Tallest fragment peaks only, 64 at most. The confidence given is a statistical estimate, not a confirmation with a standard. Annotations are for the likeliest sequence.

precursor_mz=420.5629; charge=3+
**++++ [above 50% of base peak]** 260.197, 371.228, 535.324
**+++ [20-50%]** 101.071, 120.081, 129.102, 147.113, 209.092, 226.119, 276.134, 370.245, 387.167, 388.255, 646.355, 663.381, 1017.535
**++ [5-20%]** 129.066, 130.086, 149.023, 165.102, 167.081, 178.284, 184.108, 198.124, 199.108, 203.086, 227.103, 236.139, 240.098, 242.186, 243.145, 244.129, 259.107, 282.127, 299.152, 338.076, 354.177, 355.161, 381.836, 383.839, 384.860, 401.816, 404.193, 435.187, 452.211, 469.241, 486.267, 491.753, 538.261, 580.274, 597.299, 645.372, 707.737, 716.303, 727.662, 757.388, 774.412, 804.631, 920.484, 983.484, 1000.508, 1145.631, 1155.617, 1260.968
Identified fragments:
y1 +K 147.113
y2 +L 260.197
y3 +Q 388.255
y4 +F 535.324
y5 +Q 663.381
y7 +EQ 920.484
y8 +P 1017.535
y9 +K 1145.631
b2 +NK 243.145
b4 +PE 469.241
b5 +Q 597.299
b5^2 299.152
y1-18 129.102
y1-17 130.086
y2-18 242.186
y3-18 370.245
y3-17 371.228
y5-17 646.355
y6-17 774.412
y8-17 1000.508
b2-17 226.119
b4-17 452.211
b5-17 580.274
b6-18^2 354.177
internal PE-28 199.108
internal PE-18 209.092
internal PE 227.103
internal QF 276.134
internal PEQ 355.161
internal QQF 404.193
Q immonium 101.071
F immonium 120.081
Assignment: NKPEQQFQLK
Assignment confidence: high, 99%
Modified residues: none
Molecular formula: C56H90N16O17
Monoisotopic mass: 1258.6670 Da
Organism: Exaiptasia diaphana

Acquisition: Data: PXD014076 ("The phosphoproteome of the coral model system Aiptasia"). Biological source: Exaiptasia diaphana. Sample conditions: material: whole anemones; extract: TiO2 phosphopeptide enrichment after high pH fractionation. Proteins were cut into peptides with trypsin. Multiply charged fragments may be listed at their singly charged m/z, since the data were charge-deconvoluted.